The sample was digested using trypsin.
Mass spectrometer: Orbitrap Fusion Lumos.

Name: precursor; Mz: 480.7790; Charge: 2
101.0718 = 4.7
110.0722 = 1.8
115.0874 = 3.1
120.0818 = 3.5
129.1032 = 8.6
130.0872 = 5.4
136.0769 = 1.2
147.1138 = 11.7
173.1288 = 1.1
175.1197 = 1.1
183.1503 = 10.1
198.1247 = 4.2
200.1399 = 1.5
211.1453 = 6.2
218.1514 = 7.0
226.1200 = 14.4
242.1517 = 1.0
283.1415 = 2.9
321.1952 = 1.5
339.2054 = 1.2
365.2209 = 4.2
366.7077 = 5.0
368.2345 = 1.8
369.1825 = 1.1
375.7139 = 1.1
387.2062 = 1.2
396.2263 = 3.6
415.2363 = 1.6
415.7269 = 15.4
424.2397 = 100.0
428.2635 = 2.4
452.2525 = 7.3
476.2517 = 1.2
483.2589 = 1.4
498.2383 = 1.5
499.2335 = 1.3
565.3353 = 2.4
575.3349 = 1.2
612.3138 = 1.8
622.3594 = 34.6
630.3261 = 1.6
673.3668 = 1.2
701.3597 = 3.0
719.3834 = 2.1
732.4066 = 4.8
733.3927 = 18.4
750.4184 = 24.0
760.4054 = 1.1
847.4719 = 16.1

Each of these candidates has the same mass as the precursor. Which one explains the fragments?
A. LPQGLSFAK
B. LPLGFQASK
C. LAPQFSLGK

Best fit: A

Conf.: secure, 99%
Explained peaks: 101.0718 [Q immonium]; 120.0818 [F immonium]; 129.1032 [y1-H2O+]; 130.0872 [y1-NH3+]; 147.1138 [y1+]; 183.1503 [a2+]; 198.1247 [internal-PQ-CO]; 200.1399 [y2-H2O+]; 211.1453 [b2+]; 218.1514 [y2+]; 226.1200 [internal-PQ]; 283.1415 [internal-PQG]; 321.1952 [b3-H2O+]; 339.2054 [b3+]; 365.2209 [y3+]; 366.7077 [y7-H2O++]; 368.2345 [a4+]; 375.7139 [y7++]; 396.2263 [b4+]; 415.2363 [y8-H2O++]; 415.7269 [y8-NH3++]; 424.2397 [y8++]; 452.2525 [y4+]; 483.2589 [internal-PQGLS]; 565.3353 [y5+]; 622.3594 [y6+]; 630.3261 [internal-PQGLSF]; 732.4066 [y7-H2O+]; 733.3927 [y7-NH3+]; 750.4184 [y7+]; 847.4719 [y8+]